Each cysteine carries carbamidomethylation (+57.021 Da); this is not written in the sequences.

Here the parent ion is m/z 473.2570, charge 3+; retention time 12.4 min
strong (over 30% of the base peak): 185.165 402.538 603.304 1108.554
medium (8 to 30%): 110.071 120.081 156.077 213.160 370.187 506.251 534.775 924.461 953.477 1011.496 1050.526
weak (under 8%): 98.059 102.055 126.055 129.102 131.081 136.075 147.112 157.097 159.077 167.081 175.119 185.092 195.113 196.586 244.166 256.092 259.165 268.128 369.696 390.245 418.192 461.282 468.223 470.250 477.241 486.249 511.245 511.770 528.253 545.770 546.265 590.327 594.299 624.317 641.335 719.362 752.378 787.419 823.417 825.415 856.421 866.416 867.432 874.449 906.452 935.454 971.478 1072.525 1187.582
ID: LVPPSTAQRPSQH
Estimated confidence: 0.99
Competing matches: none
Monoisotopic mass: 1416.7474 Da; Intensity explained: 73%; Backbone bonds with an ion: 9 of 12; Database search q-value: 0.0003; Protein match: Uncharacterized protein (SMACR_00110, A0A8S8ZVM6); Protein's organism: Sordaria macrospora; Peptide ends: one end was not made by the enzyme; Residues the ladder does not order: L1-V2, P10-Q12
Fragment matches:
| m/z | ion |
|---|---|
| 110.071 | immonium H |
| 156.077 | y1 |
| 157.097 | internal PS-CO |
| 167.081 | internal PS-H2O |
| 185.092 | internal PS |
| 185.165 | a2 |
| 195.113 | internal PP |
| 213.160 | b2 |
| 370.187 | y10+++ |
| 402.538 | y11+++ |
| 468.223 | y4 |
| 506.251 | y9++ |
| 545.770 | y10-H2O++ |
| 546.265 | y10-NH3++ |
| 594.299 | y11-H2O++ |
| 603.304 | y11++ |
| 624.317 | y5 |
| 641.335 | internal PSTAQR |
| 752.378 | y6 |
| 823.417 | y7 |
| 906.452 | y8-H2O |
| 924.461 | y8 |
| 1011.496 | y9 |
| 1108.554 | y10 |
| 1187.582 | y11-H2O |

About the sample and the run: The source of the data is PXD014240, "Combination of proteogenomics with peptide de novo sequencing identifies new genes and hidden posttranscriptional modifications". Biological source: Sordaria macrospora. Conditions of this sample: strain: R19027 (wild type); genotype: wild type; genome: PRJNA391581; material: mycelium; time: 7 days; medium: BMM liquid medium; method: trypsin digestion, pH 8. Proteolysis: trypsin.